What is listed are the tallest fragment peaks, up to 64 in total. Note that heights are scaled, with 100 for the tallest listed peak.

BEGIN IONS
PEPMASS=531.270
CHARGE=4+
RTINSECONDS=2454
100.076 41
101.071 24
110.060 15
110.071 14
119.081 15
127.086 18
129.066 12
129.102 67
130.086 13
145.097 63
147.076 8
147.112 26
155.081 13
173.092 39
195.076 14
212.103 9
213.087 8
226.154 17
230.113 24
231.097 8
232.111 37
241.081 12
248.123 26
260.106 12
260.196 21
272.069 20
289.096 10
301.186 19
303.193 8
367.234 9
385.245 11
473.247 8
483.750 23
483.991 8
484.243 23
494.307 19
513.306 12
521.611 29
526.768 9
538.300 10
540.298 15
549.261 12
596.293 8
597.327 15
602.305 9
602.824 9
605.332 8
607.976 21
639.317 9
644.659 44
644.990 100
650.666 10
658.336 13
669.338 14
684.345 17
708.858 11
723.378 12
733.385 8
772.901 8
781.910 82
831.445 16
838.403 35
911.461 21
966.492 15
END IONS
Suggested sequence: ATQC(+57.02)VPKEEIKDDNPHLK 99%
Calculated monoisotopic mass: 2121.0525 Da | Backbone bonds with an ion: 14 of 17 | Source protein: GrpE protein homolog 1, mitochondrial (GRPEL1, Q9HAV7) | Precursor neutral mass: 2121.051 Da | Residues whose order the peaks leave open: D13-N14, P15-H16
Fragment matches: 147.112 y1, 260.196 y2, 494.307 y4, 723.378 y6, 838.403 y7, 966.492 y8, 483.750 y8^2, 540.298 y9^2, 669.338 y11^2, 733.385 y12^2, 781.910 y13^2, 521.611 y13^3, 831.445 y14^2, 911.461 y15^2, 607.976 y15^3, 650.666 y16^3, 684.345 y17^3, 173.092 b2, 129.102 y1-18, 130.086 y1-17, 772.901 y13-18^2, 155.081 b2-18, 145.097 a2, 526.768 precursor-18^4, 212.103 NP internal, 226.154 PK internal, 230.113 TQ internal, 232.111 C(+57.02)V-28 internal, 260.106 C(+57.02)V internal, 289.096 QC(+57.02) internal, 484.243 PKEE internal, 597.327 PKEEI internal, 101.071 immonium Q, 110.071 immonium H

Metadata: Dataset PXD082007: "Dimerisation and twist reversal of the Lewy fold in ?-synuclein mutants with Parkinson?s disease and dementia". Organism of origin: Homo sapiens. The sample: material: brain; extract: sarkosyl-insoluble fraction; method: label-free LC-MS/MS, Q Exactive Plus. Digestion protease: trypsin. Fragmentation was carried out by HCD.